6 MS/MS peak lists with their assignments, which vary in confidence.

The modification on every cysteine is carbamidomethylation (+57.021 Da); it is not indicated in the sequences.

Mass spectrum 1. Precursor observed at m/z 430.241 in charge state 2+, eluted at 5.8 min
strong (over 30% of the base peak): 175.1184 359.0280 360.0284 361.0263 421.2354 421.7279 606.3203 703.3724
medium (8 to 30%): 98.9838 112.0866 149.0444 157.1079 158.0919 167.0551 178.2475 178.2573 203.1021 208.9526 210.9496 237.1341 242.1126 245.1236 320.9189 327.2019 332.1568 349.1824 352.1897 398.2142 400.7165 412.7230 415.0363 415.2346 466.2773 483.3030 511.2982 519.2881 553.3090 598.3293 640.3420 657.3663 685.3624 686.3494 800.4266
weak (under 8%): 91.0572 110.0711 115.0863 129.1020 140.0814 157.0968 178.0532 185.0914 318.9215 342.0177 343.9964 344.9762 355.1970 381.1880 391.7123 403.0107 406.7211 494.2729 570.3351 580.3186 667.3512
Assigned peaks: -
ID: none found

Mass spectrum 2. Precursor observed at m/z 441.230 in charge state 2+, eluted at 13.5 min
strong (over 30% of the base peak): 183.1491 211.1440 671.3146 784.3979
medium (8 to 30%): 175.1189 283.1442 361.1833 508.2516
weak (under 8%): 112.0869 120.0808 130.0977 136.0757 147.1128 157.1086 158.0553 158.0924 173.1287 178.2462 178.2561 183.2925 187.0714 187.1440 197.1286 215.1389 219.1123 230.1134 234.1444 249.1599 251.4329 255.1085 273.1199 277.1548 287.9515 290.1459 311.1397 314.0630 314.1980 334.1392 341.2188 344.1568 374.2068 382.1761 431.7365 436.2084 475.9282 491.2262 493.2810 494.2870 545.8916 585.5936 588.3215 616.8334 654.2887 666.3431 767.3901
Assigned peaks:
mz,ion
112.0869,immonium R-NH3
120.0808,immonium F
136.0757,immonium Y
157.1086,y1-H2O
158.0924,y1-NH3
175.1189,y1
183.1491,a2
187.0714,internal AD
211.1440,b2
219.1123,internal FA
249.1599,internal LY-CO
273.1199,y2-NH3
277.1548,internal LY
283.1442,internal YF-CO
290.1459,y2
311.1397,internal YF
334.1392,internal FAD
344.1568,y3-NH3
361.1833,y3
374.2068,b3
382.1761,internal YFA
491.2262,y4-NH3
508.2516,y4
654.2887,y5-NH3
671.3146,y5
784.3979,y6
ID: PLYFADR (99%)
Protein: Annexin A2 (ANXA2, P07355)

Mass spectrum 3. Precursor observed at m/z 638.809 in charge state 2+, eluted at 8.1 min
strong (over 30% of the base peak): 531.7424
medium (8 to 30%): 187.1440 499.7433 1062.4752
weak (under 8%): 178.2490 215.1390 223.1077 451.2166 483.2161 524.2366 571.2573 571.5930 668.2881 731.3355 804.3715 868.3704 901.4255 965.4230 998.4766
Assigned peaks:
mz,ion
187.1440,a2
215.1390,b2
451.2166,y8-CH4SO^2+
483.2161,y8^2+
499.7433,y9-CH4SO^2+
524.2366,y4
531.7424,y9^2+
668.2881,internal PPSQEE
804.3715,y7-CH4SO
868.3704,y7
901.4255,y8-CH4SO
965.4230,y8
998.4766,y9-CH4SO
1062.4752,y9
ID: TLPPSQEEM[Oxidation]TK (90%)
Protein: Immunoglobulin heavy constant gamma 4 (IGHG4, P01861) | Specificity: one end was not made by the enzyme

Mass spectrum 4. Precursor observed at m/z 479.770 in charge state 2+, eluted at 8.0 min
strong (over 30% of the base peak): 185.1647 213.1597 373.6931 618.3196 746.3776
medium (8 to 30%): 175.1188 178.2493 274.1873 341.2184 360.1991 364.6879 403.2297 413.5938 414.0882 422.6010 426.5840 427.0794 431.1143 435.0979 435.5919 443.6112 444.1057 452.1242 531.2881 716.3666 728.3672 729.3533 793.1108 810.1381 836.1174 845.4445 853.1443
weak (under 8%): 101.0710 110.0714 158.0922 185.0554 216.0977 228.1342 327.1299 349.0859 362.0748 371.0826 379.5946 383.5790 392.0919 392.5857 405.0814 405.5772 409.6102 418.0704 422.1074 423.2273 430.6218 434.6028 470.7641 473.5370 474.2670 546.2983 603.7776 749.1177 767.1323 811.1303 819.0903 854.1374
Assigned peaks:
mz,ion
101.0710,immonium Q
158.0922,y1-NH3
175.1188,y1
185.1647,a2
213.1597,b2
216.0977,internal QS
228.1342,internal VQ
274.1873,y2
341.2184,b3
364.6879,y7-H2O^2+
373.6931,y7^2+
403.2297,y3
423.2273,y8^2+
470.7641,precursor-H2O^2+
474.2670,y4
531.2881,y5
618.3196,y6
728.3672,y7-H2O
729.3533,y7-NH3
746.3776,y7
845.4445,y8
ID: LVQSGAEVR (99%)
Protein: Immunoglobulin epsilon heavy chain (P0DOX4) | Specificity: one end was not made by the enzyme

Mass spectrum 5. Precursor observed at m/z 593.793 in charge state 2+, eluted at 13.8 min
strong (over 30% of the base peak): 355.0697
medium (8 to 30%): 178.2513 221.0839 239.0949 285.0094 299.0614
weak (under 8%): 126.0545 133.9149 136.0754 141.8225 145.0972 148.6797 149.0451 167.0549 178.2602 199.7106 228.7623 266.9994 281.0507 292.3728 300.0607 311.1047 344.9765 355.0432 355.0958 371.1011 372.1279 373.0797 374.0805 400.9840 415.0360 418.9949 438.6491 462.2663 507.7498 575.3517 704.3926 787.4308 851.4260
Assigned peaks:
mz,ion
136.0754,immonium Y
145.0972,a2
462.2663,y4
507.7498,y8^2+
575.3517,y5
704.3926,y6
787.4308,y7-CH4SO
851.4260,y7
ID: TAYM[Oxidation]ELSSLR (90%)
Specificity: one end was not made by the enzyme

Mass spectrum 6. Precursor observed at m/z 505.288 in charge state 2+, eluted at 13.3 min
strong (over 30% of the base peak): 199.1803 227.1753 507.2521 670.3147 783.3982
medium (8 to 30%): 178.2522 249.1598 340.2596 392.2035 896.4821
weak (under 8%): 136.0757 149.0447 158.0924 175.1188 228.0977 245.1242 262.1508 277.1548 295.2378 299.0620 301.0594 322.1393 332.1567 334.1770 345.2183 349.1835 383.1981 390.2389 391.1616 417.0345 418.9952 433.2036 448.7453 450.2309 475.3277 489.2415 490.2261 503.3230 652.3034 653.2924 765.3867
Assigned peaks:
mz,ion
136.0757,immonium Y
158.0924,y1-NH3
175.1188,y1
199.1803,a2
227.1753,b2
383.1981,y6-H2O^2+
392.2035,y6^2+
448.7453,y7^2+
765.3867,y6-H2O
783.3982,y6
896.4821,y7
ID: LISETKYR (25%) or LILEHQEK (15%)
Another sequence also explains some of the peaks.

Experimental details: Species: Homo sapiens. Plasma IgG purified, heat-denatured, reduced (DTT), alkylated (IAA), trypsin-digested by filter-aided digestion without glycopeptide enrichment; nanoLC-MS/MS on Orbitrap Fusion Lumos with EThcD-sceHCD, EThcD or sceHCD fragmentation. Protein cleavage by trypsin. The fragmentation method was HCD, and the measurements were made on Orbitrap Fusion Lumos.